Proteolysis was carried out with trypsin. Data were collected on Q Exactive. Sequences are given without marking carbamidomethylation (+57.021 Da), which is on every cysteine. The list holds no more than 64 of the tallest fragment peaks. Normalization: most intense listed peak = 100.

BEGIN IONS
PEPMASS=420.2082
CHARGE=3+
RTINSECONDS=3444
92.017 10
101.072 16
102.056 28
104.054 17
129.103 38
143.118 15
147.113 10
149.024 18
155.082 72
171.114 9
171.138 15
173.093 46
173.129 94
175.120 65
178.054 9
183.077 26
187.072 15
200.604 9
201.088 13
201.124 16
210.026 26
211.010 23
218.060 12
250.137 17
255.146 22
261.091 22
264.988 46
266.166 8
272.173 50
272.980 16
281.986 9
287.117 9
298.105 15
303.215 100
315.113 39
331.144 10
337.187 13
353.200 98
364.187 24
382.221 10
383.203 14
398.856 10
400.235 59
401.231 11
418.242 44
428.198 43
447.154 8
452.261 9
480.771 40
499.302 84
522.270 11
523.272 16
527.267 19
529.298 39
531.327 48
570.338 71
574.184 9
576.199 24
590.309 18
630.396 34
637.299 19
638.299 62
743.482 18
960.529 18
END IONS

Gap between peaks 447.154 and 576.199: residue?
A difference of 129.045 is observed; it matches glutamate (E), residue mass 129.043.

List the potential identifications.
MEEGEIAVQPR (confidence 0.99)

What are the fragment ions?
499.302 = y4 | 570.338 = y5 | 175.120 = y1 | 400.235 = y3 | 272.173 = y2 | 102.056 = imm E | 576.199 = b5 | 255.146 = y2-NH3 | 261.091 = b2 | 104.054 = imm M | 101.072 = imm Q | 383.203 = y3-NH3 | 382.221 = y3-H2O | 447.154 = b4

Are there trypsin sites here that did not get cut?
No.

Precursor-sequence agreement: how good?
Calculated m/z 420.2081 implies an error of +0.3 ppm.